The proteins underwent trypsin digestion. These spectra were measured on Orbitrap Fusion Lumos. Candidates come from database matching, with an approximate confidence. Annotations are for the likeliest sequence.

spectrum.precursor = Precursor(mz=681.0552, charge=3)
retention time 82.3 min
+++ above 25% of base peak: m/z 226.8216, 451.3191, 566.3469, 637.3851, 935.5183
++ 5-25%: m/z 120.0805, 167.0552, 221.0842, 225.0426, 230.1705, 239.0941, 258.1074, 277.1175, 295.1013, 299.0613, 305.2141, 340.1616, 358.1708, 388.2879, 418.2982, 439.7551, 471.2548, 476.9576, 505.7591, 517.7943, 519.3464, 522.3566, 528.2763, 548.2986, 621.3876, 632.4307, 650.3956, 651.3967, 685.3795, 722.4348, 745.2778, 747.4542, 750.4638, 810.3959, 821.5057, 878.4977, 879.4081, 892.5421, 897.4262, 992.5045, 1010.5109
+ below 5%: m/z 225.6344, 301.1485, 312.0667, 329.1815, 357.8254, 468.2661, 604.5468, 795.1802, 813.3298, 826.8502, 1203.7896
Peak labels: 258.1074 (int GEA), 305.2141 (cleaved tag), 418.2982 (b1), 451.3191 (y1), 519.3464 (b2), 566.3469 (y2), 632.4307 (b3), 637.3851 (y3), 747.4542 (b4), 750.4638 (y4), 821.5057 (y5), 878.4977 (b5), 935.5183 (b6)
Peptide: [TMTpro]-ITLN[Deamidated]MGVGEAIADK[TMTpro] (near certain, 99%)
Mods: a TMTpro tag on the N-terminus, deamidation on N4 and a TMTpro tag on K14; Precursor error: +0.8 ppm; Intensity explained: 34%; Backbone bonds with an ion: 11 of 13; Observed mass: 2040.144 Da; Order taken from the database: V7-E9